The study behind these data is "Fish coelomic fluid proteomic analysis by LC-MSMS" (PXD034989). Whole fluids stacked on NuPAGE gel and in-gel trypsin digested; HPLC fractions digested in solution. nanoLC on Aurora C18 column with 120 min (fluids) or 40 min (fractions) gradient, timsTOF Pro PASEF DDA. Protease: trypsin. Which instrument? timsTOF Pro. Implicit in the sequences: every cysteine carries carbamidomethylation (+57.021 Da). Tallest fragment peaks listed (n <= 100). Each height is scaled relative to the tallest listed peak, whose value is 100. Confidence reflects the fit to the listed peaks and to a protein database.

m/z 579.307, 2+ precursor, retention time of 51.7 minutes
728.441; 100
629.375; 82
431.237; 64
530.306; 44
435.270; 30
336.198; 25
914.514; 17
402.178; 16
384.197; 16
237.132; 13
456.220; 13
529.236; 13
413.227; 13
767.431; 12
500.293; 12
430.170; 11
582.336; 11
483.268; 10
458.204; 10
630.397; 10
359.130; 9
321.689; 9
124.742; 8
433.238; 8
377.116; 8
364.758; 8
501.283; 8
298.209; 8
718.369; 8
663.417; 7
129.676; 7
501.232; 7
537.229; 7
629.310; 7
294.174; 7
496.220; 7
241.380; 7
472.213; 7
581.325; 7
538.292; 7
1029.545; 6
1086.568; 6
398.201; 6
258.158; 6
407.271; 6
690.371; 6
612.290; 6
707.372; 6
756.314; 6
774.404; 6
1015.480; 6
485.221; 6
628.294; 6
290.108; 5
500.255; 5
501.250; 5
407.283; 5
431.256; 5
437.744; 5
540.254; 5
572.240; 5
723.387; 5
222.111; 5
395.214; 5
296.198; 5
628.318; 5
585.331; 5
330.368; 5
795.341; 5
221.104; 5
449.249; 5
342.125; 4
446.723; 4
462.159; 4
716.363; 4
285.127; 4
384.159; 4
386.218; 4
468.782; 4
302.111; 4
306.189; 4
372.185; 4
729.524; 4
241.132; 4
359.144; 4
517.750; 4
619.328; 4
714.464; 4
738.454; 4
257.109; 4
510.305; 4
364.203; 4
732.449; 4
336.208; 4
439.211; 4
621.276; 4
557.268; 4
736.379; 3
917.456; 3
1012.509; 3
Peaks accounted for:
- 298.209: int. VVV
- 336.198: int. VVH
- 359.130: int. GDW
- 402.178: a4
- 413.227: y3-H2O
- 430.170: b4
- 431.237: y3
- 435.270: int. VVVH
- 449.249: y7-NH3(2+)
- 458.204: int. GDWV
- 483.268: int. VVHF
- 529.236: b5
- 530.306: y4
- 629.375: y5
- 728.441: y6
- 914.514: y7
- 1029.545: y8
- 1086.568: y9
Potential peptides:
- AGDWVVVHFK	99%
Modified residues: none
Molecular formula: C56H80N14O13
Theoretical neutral mass: 1156.6029 Da
Explained intensity: 49%
Cleavages seen: 7 of 9
Source protein: Coagulation factor VIII-like (f8, A0A8C9ZK44)